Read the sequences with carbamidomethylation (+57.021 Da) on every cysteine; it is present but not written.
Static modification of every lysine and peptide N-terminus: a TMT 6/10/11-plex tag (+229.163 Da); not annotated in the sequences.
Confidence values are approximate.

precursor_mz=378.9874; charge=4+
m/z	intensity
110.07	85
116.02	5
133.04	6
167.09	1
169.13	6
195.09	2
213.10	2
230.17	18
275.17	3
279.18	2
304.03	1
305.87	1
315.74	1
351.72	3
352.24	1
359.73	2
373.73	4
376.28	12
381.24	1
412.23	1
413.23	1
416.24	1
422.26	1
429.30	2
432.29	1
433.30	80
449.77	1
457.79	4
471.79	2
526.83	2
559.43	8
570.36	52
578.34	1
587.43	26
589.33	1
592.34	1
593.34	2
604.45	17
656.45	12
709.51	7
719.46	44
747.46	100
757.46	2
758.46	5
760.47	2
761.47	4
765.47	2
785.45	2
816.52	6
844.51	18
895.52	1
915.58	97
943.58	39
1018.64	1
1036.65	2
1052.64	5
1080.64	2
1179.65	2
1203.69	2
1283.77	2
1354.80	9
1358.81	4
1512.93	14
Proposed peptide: KCPVHGK (confidence 99%)
Formula: C59[13C]12H120N15[15N]3O15S
Calculated monoisotopic mass: 1511.9215 Da
Intensity explained: 82%
Bonds covered: 6 of 6
Protein: Tripartite motif-containing protein 29 (TRIM29, Q14134)
Neutral mass: 1511.920 Da
Residues whose order the peaks leave open: none
Marked peaks: 110.07 (imm H); 133.04 (imm C(cam)); 167.09 (int. HG-28); 195.09 (int. HG); 230.17 (tag ion); 376.28 (y1); 433.30 (y2); 559.43 (a1); 570.36 (y3); 587.43 (b1); 719.46 (a2); 747.46 (b2); 816.52 (a3); 844.51 (b3); 915.58 (a4); 943.58 (b4); 1052.64 (a5); 1080.64 (b5); 1512.93 (prec)

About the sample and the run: The analysed material came from Homo sapiens. Sample conditions: material: esophageal biopsy; multiplexed: Barrett's esophagus, paired adjacent normal and non-Barrett's control biopsies. Cleaved with trypsin. The peptides were measured on Q Exactive HF-X. Peaks come from MaxQuant's processed lists, in which most multiply charged fragments are given as 1+.